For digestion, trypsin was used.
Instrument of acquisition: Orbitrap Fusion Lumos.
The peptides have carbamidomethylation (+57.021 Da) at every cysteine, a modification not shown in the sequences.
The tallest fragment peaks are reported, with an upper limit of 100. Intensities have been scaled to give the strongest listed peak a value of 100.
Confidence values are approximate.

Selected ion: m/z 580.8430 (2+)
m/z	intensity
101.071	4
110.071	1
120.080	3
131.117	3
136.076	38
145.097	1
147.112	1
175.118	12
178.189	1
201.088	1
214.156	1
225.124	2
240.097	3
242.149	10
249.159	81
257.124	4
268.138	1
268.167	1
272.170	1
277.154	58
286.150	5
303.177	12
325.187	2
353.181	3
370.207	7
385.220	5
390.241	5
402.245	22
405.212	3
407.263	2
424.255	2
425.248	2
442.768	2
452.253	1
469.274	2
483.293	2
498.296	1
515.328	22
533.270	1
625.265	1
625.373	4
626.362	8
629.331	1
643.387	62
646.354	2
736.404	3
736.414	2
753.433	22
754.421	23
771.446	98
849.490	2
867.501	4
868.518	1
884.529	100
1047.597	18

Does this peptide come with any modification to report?
Modifications to report: none.

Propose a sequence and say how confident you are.
- LYIQQIVQR (secure)

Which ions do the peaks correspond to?
101.07: imm(Q), 136.08: imm(Y), 175.12: y1, 214.16: internal IQ-CO, 242.15: internal IQ, 249.16: a2, 257.12: internal QQ, 277.15: b2, 286.15: y2-NH3, 303.18: y2, 370.21: internal IQQ, 385.22: y3-NH3, 390.24: b3, 402.25: y3, 405.21: internal YIQ, 442.77: y7++, 469.27: internal QQIV, 483.29: internal IQQI, 515.33: y4, 533.27: internal YIQQ, 626.36: y5-NH3, 629.33: b5-NH3, 643.39: y5, 646.35: b5, 754.42: y6-NH3, 771.45: y6, 867.50: y7-NH3, 884.53: y7, 1047.60: y8

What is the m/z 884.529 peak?
m/z 884.529 is due to y7, that is, the last 7 residues (IQQIVQR), charge 1+.

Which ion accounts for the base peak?
m/z 884.529 corresponds to y7, i.e. the last 7 residues (IQQIVQR), charge 1+.

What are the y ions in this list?
y1, y2, y3, y4, y5, y6, y7 and y8.